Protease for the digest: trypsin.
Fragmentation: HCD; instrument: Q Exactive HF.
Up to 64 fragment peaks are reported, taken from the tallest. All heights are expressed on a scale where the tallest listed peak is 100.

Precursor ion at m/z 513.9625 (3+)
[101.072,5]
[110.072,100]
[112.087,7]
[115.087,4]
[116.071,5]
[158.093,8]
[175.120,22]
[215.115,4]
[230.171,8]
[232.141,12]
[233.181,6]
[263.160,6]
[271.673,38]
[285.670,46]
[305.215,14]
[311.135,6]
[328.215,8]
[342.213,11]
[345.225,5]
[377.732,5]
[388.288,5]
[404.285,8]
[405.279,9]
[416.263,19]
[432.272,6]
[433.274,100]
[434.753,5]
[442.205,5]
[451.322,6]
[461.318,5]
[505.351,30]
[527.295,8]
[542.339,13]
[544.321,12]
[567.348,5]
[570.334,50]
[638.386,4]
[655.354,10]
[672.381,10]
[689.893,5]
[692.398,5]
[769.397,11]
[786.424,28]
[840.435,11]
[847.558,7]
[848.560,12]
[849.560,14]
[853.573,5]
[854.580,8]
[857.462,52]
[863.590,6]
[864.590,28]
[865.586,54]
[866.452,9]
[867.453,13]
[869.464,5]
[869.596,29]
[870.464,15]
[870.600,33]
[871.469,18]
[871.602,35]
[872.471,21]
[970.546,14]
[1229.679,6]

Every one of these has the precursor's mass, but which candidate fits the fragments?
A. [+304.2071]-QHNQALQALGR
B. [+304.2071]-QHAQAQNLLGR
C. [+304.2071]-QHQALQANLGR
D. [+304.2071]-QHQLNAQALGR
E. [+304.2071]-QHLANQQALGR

Answer: E
Count the b and y ions that match: 9 for A, 7 for B, 7 for C, 9 for D and 15 for E.

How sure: very strong
Fragment matches:
immonium Q: 101.07
immonium H: 110.07
immonium R-NH3: 112.09
y1-NH3: 158.09
y1: 175.12
y2-NH3: 215.12
y2: 232.14
b2++: 285.67
intact tag: 305.22
b3++: 342.21
y3: 345.23
b4++: 377.73
a1: 405.28
y4: 416.26
b1: 433.27
b5++: 434.75
int. ANQQ: 442.21
y5-NH3: 527.30
a2: 542.34
y5: 544.32
b2: 570.33
y6-NH3: 655.35
y6: 672.38
y7-NH3: 769.40
y7: 786.42
y8-NH3: 840.44
y8: 857.46
y9: 970.55